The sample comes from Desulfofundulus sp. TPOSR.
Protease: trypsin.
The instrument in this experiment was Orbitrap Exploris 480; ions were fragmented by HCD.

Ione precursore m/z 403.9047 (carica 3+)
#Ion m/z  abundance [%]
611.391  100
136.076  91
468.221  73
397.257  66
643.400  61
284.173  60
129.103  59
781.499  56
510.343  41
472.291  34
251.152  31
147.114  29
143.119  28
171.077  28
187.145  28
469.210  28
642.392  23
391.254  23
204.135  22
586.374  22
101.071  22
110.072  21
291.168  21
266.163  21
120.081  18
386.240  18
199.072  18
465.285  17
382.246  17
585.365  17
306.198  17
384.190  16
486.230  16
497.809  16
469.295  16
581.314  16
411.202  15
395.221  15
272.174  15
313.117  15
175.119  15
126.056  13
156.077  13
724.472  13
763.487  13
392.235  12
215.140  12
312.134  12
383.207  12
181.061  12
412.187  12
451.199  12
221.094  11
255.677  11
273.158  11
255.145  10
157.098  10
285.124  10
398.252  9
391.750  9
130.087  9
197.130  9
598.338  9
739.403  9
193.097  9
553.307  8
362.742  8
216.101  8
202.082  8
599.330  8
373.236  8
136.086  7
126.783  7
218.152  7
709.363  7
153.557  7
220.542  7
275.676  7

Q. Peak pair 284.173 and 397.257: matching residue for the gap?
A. The spacing comes out at 113.084. That corresponds to leucine or isoleucine (L/I), residue mass 113.084.

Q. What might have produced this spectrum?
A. {"QSGGVGLTILHK": "85%", "QSGGVGLTIIHK": "10%"}
These differ only by I and L, which have the same mass.

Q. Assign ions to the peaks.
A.
a_1 101.071
imm H 110.072
y_1-18 129.103
y_1-17 130.087
y_1 147.114
internal-GV 157.098
internal-LT-28 187.145
internal-LT-18 197.130
b_2-17 199.072
internal-SGG 202.082
internal-LT 215.140
b_2 216.101
internal-LH 251.152
y_4^2 255.677
y_2-18 266.163
y_2 284.173
y_5^2 306.198
b_4-18 312.134
b_4-17 313.117
y_6^2 362.742
y_7-18^2 382.246
y_7^2 391.254
y_3 397.257
b_5-18 411.202
b_5-17 412.187
internal-TILH 465.285
b_6-18 468.221
b_6-17 469.210
y_9^2 469.295
b_6 486.230
y_10^2 497.809
y_4 510.343
b_7-18 581.314
b_7 599.330
y_5 611.391
y_6 724.472
y_7-18 763.487
y_7 781.499

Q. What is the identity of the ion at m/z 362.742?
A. What appears at m/z 362.742 is y_6^2, namely the last 6 residues (LTILHK), charge 2+.